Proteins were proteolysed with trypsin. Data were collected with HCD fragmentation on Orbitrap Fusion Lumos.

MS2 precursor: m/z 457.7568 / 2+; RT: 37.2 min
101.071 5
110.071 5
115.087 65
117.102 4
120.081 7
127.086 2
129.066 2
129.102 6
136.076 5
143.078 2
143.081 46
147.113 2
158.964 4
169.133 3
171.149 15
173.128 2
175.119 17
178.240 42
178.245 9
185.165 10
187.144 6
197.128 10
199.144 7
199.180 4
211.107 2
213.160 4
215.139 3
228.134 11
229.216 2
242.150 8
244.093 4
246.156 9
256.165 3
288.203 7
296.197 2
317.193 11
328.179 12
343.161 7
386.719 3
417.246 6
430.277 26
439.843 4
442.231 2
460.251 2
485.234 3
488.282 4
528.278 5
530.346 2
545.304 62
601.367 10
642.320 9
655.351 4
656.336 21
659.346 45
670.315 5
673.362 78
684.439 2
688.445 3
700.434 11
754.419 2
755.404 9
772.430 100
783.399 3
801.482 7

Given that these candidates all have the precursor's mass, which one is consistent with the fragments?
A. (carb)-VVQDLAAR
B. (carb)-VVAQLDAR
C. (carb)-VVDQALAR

It's A: (carb)-VVQDLAAR. b and y ions matched in the spectrum: 11 for A, 7 for B and 9 for C.

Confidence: high, 85%
Matched peaks:
| m/z | ion |
|---|---|
| 772.43 | y7 |
| 673.36 | y6 |
| 115.09 | a1 |
| 545.30 | y5 |
| 143.08 | b1 |
| 430.28 | y4 |
| 656.34 | y6-NH3 |
| 175.12 | y1 |
| 328.18 | y6-H2O^2+ |
| 317.19 | y3 |
| 228.13 | int VQ |
| 246.16 | y2 |
| 755.40 | y7-NH3 |
| 242.15 | b2 |
| 343.16 | int VQD |
| 101.07 | imm Q |
| 528.28 | y5-NH3 |
| 244.09 | int QD |
| 655.35 | y6-H2O |
| 386.72 | y7^2+ |
| 256.17 | int LAA |
| 485.23 | b4 |
| 754.42 | y7-H2O |